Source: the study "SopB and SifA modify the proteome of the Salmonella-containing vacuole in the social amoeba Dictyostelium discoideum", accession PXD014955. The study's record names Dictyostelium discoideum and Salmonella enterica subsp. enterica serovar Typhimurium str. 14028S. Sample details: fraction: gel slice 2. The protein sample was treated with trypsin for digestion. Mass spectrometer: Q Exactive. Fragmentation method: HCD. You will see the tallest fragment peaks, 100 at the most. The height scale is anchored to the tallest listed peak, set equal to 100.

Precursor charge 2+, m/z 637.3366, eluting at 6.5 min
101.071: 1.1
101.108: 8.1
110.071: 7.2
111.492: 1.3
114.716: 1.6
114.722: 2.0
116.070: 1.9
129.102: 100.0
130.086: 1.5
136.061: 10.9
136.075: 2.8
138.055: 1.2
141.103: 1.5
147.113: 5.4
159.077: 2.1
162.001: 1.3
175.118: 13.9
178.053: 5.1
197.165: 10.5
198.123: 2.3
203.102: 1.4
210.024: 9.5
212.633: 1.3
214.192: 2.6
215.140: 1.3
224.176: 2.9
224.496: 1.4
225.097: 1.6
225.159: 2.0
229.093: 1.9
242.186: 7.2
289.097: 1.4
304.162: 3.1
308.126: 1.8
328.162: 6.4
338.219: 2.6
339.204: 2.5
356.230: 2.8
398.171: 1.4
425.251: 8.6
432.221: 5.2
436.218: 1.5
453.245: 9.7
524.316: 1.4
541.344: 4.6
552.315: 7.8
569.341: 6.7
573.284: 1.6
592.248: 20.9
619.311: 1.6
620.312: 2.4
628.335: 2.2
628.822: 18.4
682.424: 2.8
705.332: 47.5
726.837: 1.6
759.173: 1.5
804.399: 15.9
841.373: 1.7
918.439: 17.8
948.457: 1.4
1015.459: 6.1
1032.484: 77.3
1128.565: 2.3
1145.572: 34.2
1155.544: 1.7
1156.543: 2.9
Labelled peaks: {"175.118": "y1 +R", "304.162": "y2 +E", "432.221": "y3 +Q", "592.248": "y4 +C(+57.02)", "705.332": "y5 +L", "804.399": "y6 +V", "918.439": "y7 +N", "1032.484": "y8 +N", "1145.572": "y9 +I", "573.284": "y9 2+", "242.186": "b2 +KI", "356.230": "b3 +N", "569.341": "b5 +NV", "682.424": "b6 +L", "1015.459": "y8-NH3", "224.176": "b2-H2O", "225.159": "b2-NH3", "338.219": "b3-H2O", "339.204": "b3-NH3", "453.245": "b4-NH3", "552.315": "b5-NH3", "101.108": "a1", "214.192": "a2", "541.344": "a5", "628.335": "precursor-H2O 2+", "628.822": "precursor-NH3 2+", "229.093": "internal NN", "289.097": "internal C(+57.02)Q", "328.162": "internal NNV", "101.071": "Imm-Q"}
Proposed sequence: KINNVLC(+57.02)QER (0.99)
PTMs: carbamidomethylation on C7
Chemical formula: C52H92N18O17S
Monoisotopic mass: 1272.6609 Da
Precursor mass error: -1.7 ppm
Intensity explained: 62%
Backbone bonds with an ion: 9 of 9
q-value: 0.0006
From protein: Myosin-2 heavy chain (mhcA, P08799)
Taxon: Dictyostelium discoideum
Precursor neutral mass: 1272.659 Da